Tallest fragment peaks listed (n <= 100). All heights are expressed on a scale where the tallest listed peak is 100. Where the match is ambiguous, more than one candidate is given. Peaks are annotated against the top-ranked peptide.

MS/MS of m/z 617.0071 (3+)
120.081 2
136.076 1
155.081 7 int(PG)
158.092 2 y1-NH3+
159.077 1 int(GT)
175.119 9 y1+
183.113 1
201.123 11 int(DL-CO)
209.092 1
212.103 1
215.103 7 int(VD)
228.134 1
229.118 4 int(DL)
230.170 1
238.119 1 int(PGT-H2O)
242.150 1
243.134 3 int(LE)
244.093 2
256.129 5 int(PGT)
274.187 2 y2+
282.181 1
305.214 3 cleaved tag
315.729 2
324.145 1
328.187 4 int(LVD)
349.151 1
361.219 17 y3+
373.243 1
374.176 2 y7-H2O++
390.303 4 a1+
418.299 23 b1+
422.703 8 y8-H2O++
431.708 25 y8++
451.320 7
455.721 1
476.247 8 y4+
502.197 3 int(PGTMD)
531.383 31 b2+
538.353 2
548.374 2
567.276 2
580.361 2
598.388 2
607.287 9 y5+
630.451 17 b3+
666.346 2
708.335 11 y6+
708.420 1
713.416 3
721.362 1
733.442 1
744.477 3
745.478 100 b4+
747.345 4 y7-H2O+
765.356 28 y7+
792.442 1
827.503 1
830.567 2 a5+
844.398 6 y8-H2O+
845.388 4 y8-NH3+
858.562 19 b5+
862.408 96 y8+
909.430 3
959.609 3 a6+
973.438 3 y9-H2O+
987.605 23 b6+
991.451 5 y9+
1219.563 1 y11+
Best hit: [TMTpro]-ILVDLEPGTMDSVR
Confidence: 99%
Mass error: +0.4 ppm
Cleavages seen: 13 of 13
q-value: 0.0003
Termini: one end was not made by the enzyme
Residues whose order the peaks leave open: none

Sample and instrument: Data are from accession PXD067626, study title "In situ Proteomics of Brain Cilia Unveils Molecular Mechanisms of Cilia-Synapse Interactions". Sampled organism(s): Mus musculus. Sample details: extract: streptavidin-enriched biotinylated proteins; fraction: fraction 5. Digestion: trypsin. The peptide ions were fragmented by HCD.